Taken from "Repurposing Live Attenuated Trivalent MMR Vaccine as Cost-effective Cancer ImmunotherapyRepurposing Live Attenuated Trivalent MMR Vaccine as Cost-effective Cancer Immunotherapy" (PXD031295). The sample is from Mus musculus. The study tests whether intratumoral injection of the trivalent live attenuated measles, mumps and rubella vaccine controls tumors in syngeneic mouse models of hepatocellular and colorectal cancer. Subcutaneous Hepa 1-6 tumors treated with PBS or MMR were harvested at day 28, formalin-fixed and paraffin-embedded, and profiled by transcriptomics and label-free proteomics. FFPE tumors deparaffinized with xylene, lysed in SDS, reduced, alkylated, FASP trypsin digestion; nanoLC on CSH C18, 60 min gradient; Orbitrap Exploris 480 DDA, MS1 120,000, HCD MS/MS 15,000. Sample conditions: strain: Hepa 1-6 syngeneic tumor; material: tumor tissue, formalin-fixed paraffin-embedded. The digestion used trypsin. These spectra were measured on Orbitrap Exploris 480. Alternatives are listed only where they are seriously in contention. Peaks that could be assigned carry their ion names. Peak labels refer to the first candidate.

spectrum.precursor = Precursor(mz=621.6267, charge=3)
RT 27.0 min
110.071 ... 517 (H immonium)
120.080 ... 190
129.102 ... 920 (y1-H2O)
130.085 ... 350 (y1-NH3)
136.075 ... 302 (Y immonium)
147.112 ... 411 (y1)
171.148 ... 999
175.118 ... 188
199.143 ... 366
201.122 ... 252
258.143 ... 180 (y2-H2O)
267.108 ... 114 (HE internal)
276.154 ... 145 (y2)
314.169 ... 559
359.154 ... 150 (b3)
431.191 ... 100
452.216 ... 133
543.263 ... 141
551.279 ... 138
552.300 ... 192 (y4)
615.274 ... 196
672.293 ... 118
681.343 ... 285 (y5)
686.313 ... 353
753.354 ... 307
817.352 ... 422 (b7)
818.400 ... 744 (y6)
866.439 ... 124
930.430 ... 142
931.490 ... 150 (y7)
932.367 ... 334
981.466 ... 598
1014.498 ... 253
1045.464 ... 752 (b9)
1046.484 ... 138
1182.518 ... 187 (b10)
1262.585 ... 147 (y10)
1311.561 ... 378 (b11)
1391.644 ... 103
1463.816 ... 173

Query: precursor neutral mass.
1861.858 Da, found by subtracting 1.00728 from the m/z and multiplying the difference by 3.

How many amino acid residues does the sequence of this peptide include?
15 residues long.

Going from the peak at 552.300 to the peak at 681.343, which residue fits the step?
The gap comes to 129.043. The residue that fits is glutamate (E), residue mass 129.043.

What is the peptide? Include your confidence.
KDDLEDTDIHEYLEK [99%]

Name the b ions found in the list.
b3, b7, b9, b10 and b11.

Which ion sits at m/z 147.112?
The ion observed at m/z 147.112 is y1. It represents the last residue (K), charge 1+.

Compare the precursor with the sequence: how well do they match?
Compared with the calculated m/z (621.6267), the error amounts to +0.1 ppm.